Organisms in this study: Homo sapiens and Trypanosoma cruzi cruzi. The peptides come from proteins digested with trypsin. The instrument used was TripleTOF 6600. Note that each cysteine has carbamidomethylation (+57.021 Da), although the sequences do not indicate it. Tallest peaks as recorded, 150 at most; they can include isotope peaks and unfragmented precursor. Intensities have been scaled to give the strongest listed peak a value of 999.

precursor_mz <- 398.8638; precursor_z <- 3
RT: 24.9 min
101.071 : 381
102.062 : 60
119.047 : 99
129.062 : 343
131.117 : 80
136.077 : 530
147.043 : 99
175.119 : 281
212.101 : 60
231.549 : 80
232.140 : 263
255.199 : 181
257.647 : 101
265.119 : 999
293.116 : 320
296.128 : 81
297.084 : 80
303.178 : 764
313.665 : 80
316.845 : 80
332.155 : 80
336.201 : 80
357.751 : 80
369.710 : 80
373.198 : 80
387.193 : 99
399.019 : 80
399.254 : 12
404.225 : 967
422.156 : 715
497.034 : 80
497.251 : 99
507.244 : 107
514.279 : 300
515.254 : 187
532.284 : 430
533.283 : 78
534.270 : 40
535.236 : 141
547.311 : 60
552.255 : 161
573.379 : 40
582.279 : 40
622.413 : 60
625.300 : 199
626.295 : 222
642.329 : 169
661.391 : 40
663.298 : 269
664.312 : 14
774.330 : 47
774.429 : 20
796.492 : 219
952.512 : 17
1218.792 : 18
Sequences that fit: {"YEELQQTAGR": "99%"}
Calculated monoisotopic mass: 1193.5677 Da | Share of listed intensity explained: 69% | Bonds covered: 8 of 9 | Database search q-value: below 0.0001 | Protein match: Keratin, type II cytoskeletal 5 (KRT5, P13647) | Location: 365-374 | Taxon: Homo sapiens | Order taken from the database: Y1-E2
Identified fragments: [(101.071, "imm Q"), (136.077, "imm Y"), (175.119, "y1"), (232.140, "y2"), (265.119, "a2"), (293.116, "b2"), (303.178, "y3"), (387.193, "y4-NH3"), (404.225, "y4"), (422.156, "b3"), (507.244, "a4"), (514.279, "y5-H2O"), (515.254, "y5-NH3"), (532.284, "y5"), (533.283, "y5 M+1"), (535.236, "b4"), (642.329, "y6-H2O"), (663.298, "b5"), (774.330, "b6-NH3")]